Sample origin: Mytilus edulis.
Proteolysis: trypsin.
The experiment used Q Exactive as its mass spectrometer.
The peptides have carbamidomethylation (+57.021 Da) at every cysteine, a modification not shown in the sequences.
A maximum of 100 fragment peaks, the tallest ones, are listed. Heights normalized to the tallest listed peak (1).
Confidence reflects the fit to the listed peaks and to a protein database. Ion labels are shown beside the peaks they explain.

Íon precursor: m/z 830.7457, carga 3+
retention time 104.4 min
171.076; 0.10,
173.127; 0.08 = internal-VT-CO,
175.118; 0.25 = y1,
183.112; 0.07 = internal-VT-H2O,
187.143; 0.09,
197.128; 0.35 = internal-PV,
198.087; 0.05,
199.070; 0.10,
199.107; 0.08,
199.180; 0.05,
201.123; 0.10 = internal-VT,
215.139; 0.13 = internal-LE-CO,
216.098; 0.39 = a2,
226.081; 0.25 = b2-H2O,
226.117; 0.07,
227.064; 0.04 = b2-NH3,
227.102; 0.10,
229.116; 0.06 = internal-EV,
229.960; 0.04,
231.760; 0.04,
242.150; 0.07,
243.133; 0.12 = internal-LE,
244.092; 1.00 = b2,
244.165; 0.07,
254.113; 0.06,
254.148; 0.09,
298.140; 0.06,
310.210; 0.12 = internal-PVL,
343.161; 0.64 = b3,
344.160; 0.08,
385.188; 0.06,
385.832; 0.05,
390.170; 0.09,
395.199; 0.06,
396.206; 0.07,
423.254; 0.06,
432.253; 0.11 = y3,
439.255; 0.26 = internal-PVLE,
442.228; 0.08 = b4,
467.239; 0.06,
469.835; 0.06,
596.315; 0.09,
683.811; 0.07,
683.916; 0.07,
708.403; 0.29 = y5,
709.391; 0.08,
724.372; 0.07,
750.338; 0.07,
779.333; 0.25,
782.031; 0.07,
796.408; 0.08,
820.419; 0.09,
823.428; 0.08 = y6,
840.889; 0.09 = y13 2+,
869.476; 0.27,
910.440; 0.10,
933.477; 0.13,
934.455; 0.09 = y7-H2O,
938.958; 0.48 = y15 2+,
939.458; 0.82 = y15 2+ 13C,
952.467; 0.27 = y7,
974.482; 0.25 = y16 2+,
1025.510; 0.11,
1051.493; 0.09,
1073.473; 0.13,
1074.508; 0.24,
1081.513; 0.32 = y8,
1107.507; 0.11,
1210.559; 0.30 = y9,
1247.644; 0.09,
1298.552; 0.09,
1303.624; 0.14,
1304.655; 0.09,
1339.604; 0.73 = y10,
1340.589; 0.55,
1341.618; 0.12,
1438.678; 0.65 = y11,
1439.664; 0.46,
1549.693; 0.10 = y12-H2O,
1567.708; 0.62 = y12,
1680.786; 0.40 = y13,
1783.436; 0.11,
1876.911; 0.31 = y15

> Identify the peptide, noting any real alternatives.
NEVVTAPVLEVEEEEDLYKER
Conf.: 0.99